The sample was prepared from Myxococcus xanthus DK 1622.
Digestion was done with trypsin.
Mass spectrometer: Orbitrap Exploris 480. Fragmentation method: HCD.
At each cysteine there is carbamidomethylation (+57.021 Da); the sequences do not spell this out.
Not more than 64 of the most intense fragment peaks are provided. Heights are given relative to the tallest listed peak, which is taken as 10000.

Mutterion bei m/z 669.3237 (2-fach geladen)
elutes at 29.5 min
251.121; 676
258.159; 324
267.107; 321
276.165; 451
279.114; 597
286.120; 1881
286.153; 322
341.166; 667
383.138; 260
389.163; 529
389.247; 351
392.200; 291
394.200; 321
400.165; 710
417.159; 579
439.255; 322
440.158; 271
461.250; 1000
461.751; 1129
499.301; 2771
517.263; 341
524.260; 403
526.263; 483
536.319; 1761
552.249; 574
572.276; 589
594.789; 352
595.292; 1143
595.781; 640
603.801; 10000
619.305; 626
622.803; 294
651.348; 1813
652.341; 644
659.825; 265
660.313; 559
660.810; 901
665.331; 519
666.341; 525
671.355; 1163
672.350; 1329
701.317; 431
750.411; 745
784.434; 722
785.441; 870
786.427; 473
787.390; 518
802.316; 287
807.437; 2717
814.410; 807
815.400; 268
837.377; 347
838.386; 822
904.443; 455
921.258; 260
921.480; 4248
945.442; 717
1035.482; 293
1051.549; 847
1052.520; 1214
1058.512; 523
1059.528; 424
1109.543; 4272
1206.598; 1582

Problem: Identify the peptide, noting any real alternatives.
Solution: MPGMNGVDFLTR 0.99

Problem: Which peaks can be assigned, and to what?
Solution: y2-H2O at 258.16; y2 at 276.17; b3 at 286.12; y3 at 389.25; PGMN internal at 400.17; b4 at 417.16; y8++ at 461.25; y8++ isotope at 461.75; y4 at 536.32; y11-H2O++ at 594.79; y11-NH3++ at 595.29; y11++ at 603.80; y5 at 651.35; precursor-H2O++ at 660.31; precursor-NH3++ at 660.81; y6 at 750.41; b8 at 802.32; y7 at 807.44; y8-NH3 at 904.44; y8 at 921.48; y9-NH3 at 1035.48; y9 at 1052.52; y10 at 1109.54; y11 at 1206.60